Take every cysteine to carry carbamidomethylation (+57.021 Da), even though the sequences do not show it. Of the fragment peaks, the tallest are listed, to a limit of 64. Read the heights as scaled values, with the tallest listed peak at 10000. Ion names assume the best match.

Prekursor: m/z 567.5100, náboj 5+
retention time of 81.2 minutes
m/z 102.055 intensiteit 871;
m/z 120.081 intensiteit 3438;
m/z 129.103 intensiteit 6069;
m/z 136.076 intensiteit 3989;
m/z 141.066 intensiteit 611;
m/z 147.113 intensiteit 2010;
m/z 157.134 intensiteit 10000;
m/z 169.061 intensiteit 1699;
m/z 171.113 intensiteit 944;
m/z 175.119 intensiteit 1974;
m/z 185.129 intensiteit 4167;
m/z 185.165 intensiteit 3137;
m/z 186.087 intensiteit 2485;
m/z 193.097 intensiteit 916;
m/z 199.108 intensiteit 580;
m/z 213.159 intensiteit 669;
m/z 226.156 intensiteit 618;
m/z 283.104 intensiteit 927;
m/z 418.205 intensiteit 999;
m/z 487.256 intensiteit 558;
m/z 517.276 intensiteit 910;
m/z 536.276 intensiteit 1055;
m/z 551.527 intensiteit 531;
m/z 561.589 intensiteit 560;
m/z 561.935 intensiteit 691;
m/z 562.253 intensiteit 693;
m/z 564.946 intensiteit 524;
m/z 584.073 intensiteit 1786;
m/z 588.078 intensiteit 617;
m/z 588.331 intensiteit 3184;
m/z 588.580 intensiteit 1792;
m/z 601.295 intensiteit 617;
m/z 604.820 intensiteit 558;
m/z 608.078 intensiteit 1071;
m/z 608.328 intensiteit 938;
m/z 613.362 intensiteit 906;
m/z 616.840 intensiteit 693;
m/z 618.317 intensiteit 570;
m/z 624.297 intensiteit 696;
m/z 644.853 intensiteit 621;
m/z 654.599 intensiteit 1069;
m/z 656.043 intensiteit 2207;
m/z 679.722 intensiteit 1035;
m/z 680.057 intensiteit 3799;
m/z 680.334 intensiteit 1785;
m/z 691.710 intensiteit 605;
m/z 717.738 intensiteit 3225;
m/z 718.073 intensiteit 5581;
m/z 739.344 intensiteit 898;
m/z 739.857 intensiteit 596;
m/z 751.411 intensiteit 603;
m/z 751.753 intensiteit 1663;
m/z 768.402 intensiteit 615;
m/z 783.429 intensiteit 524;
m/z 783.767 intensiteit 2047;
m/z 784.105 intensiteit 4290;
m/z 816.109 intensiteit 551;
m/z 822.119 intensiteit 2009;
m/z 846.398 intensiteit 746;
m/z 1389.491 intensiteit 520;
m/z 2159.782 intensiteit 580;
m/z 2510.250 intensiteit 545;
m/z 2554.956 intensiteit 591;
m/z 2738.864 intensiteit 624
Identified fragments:
* 102.055 = E immonium
* 129.103 = y1-H2O
* 147.113 = y1
* 157.134 = a2
* 185.129 = b2
* 536.276 = y9++
* 588.331 = b17+++
* 656.043 = y17+++
* 679.722 = y18+++
* 718.073 = y19+++
* 751.753 = y20+++
* 784.105 = y21+++
* 822.119 = y22+++
* 846.398 = y7
Sequence: ALGQNPTN(deam)AEVLRVLGKPKPEEMNVK
Confidence: very low
Runners-up: ALGQN(deam)PTNAEVLRVLGKPKPEEMNVK [very low]; ALGQ(deam)NPTNAEVLRVLGKPKPEEMNVK [very low]
The fragments leave the site open.
Protein: Myosin light chain 4 (MYL4, P12829)
Taxon: Homo sapiens

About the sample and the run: Sampled organism(s): Homo sapiens. Recorded for this sample: strain: K562; material: nuclear fraction; extract: total protein; method: nanoLC-MS/MS Q Exactive Plus, data-dependent; fraction: unfractionated. Protein cleavage by trypsin. How were the ions fragmented? By HCD.